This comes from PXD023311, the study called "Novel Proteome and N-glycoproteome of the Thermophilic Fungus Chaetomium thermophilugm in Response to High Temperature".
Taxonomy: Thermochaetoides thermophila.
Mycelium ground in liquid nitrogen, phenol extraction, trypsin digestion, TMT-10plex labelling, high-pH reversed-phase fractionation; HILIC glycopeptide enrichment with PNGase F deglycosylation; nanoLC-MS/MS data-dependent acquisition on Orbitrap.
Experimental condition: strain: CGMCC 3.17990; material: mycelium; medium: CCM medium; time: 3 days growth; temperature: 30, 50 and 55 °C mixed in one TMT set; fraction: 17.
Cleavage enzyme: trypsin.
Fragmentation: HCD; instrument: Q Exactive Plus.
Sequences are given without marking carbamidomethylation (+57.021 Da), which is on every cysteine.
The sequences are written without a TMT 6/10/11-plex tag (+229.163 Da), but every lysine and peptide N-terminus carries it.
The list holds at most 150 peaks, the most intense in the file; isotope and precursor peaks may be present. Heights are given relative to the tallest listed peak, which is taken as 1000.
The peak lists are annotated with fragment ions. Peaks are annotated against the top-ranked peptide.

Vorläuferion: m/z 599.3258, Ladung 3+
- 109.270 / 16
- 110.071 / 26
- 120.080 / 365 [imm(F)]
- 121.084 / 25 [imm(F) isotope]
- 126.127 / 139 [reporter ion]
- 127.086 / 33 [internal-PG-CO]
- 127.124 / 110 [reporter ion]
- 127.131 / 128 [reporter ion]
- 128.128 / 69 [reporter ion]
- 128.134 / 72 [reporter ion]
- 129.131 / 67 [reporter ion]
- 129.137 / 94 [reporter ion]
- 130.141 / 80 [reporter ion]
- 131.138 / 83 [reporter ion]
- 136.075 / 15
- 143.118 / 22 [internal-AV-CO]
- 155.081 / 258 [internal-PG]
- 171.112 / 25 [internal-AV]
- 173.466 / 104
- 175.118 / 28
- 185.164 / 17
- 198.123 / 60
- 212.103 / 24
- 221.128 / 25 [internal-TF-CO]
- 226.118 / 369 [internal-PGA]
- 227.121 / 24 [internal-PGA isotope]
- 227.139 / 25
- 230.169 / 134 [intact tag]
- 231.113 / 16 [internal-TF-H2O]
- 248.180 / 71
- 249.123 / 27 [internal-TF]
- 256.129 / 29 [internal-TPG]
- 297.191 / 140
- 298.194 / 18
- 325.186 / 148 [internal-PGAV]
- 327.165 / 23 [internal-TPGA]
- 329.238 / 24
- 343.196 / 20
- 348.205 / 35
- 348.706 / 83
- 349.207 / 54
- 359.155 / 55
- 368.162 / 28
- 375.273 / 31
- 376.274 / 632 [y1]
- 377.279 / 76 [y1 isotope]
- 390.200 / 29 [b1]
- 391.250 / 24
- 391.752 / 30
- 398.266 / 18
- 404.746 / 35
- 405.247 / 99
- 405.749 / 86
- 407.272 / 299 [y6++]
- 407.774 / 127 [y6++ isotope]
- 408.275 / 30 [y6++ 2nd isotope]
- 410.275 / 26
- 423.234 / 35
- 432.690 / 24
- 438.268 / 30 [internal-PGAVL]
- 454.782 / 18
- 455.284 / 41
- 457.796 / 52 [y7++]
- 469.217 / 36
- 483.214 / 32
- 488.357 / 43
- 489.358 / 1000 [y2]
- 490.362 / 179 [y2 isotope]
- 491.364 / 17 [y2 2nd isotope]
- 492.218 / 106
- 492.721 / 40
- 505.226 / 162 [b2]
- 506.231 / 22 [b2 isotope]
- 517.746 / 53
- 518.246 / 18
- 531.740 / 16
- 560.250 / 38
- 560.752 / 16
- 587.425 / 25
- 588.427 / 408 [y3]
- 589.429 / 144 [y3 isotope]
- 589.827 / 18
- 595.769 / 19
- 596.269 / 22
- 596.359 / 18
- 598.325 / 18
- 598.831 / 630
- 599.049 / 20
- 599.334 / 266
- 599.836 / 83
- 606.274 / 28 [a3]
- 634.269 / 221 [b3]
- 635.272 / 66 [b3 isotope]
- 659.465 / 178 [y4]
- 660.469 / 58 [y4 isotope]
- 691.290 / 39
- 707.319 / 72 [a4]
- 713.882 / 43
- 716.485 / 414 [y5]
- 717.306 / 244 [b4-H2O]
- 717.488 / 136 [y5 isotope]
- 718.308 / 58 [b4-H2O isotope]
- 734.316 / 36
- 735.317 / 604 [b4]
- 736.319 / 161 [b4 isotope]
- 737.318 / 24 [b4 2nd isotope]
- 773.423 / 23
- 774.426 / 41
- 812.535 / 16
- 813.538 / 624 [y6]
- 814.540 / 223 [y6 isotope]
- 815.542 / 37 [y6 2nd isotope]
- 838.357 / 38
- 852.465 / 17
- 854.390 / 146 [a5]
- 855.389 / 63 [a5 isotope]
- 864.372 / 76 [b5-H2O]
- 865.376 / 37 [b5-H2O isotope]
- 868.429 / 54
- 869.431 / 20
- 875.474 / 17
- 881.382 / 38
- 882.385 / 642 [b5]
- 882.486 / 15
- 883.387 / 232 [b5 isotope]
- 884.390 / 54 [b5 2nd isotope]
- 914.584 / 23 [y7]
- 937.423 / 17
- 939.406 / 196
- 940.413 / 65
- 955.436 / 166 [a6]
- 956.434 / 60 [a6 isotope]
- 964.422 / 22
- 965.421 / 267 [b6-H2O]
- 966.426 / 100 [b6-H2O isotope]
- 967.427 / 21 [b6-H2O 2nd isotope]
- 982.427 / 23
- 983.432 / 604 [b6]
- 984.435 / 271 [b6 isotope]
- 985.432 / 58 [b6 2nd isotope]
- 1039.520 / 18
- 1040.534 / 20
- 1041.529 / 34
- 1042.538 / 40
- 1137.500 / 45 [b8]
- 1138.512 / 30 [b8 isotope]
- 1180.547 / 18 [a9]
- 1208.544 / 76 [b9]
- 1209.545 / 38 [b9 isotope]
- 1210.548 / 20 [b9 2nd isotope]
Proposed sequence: CDETFTPGAVLK
Confidence: confident
Molecular formula: C74[13C]8H132N16[15N]2O24S; Theoretical neutral mass: 1794.9592 Da; Share of listed intensity explained: 76%; Bonds covered: 11 of 11; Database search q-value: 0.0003; From protein: Peroxisomal hydratase-dehydrogenase-epimerase (CTHT_0039010, G0S3V4); Residues: 259-270; Protein's organism: Chaetomium thermophilum; Stretches of unproven order: none